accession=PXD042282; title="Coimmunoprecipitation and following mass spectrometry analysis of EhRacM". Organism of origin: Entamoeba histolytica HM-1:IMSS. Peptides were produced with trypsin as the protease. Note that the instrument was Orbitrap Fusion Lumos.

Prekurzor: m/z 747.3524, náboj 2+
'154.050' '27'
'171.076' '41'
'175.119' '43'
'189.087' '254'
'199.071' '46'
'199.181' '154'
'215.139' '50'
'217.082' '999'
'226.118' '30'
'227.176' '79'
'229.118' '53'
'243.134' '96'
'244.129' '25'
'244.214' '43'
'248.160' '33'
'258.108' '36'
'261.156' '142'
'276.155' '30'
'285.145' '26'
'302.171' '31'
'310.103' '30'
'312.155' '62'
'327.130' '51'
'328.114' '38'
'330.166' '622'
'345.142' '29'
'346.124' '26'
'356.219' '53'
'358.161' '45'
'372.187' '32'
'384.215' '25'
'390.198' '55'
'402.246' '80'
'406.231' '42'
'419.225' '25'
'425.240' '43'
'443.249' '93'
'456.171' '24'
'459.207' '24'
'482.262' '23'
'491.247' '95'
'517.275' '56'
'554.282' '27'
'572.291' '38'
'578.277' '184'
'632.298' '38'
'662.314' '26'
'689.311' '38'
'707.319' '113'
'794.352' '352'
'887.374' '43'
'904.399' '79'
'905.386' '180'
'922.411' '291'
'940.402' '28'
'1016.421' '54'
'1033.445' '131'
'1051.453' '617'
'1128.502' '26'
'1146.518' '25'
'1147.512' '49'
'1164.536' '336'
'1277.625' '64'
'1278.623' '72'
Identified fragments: 261.156 -> y2 +NK, 390.198 -> y3 +E, 491.247 -> y4 +T, 578.277 -> y5 +S, 707.319 -> y6 +E, 794.352 -> y7 +S, 922.411 -> y8 +Q, 1051.453 -> y9 +E, 1164.536 -> y10 +L, 1277.625 -> y11 +L, 217.082 -> b2 +SE, 330.166 -> b3 +L, 443.249 -> b4 +L, 572.291 -> b5 +E, 244.129 -> y2-NH3, 372.187 -> y3-H2O, 689.311 -> y6-H2O, 904.399 -> y8-H2O, 905.386 -> y8-NH3, 1033.445 -> y9-H2O, 1146.518 -> y10-H2O, 1147.512 -> y10-NH3, 199.071 -> b2-H2O, 312.155 -> b3-H2O, 425.240 -> b4-H2O, 554.282 -> b5-H2O, 189.087 -> a2, 302.171 -> a3, 199.181 -> int. LL-CO, 215.139 -> int. EL-CO, 227.176 -> int. LL, 243.134 -> int. EL, 258.108 -> int. EQ, 327.130 -> int. EQS-H2O, 345.142 -> int. EQS, 356.219 -> int. ELL, 1278.623 -> y11 isotope
Assignment: SELLEQSESTENK - confident
PTMs: none | Molecular formula: C60H100N16O28 | Precursor error: +0.6 ppm | Share of listed intensity explained: 85% | Cleavages seen: 10 of 12 | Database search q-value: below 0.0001 | Source protein: Long chain 3-ketoacyl-CoA thiolase (EHI_074170, C4M306) | Taxon: Entamoeba histolytica | Stretches of unproven order: S1-E2, N12-K13